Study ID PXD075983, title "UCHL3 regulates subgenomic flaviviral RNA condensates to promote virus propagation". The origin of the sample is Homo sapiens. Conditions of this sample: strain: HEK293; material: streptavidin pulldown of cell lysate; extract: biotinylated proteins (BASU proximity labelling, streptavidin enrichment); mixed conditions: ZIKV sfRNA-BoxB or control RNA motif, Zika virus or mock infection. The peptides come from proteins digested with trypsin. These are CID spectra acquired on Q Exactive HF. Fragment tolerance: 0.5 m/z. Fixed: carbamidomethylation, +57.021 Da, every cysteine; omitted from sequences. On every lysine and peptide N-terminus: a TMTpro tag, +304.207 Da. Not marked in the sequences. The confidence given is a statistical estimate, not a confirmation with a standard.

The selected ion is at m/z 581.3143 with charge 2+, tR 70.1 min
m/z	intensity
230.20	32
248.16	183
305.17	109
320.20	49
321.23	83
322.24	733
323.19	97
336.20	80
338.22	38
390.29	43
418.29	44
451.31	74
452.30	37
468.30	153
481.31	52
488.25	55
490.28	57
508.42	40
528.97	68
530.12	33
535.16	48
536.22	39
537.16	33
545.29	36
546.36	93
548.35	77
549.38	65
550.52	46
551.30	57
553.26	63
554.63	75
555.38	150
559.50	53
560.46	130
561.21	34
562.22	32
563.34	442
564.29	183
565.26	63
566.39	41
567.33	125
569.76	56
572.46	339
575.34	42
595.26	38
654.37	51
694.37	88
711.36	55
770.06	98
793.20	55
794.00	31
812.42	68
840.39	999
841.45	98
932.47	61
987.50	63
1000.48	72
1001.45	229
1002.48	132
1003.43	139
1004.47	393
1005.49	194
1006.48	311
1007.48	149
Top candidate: YVSGEFR
Confidence in the match: 98%
Mods: only the fixed ones
Explained intensity: 40%
Cleavages seen: 6 of 6
Species: Homo sapiens
Neutral mass: 1160.614 Da
Stretches of unproven order: none
Ions assigned: 322.24 is y2 | 451.31 is y3 | 595.26 is y5 | 694.37 is y6 | 468.30 is b1 | 567.33 is b2 | 654.37 is b3 | 711.36 is b4 | 840.39 is b5 | 987.50 is b6 | 305.17 is y2-NH3 | 490.28 is y4-H2O | 812.42 is a5 | 572.46 is precursor-H2O²⁺ | 841.45 is b5 iso1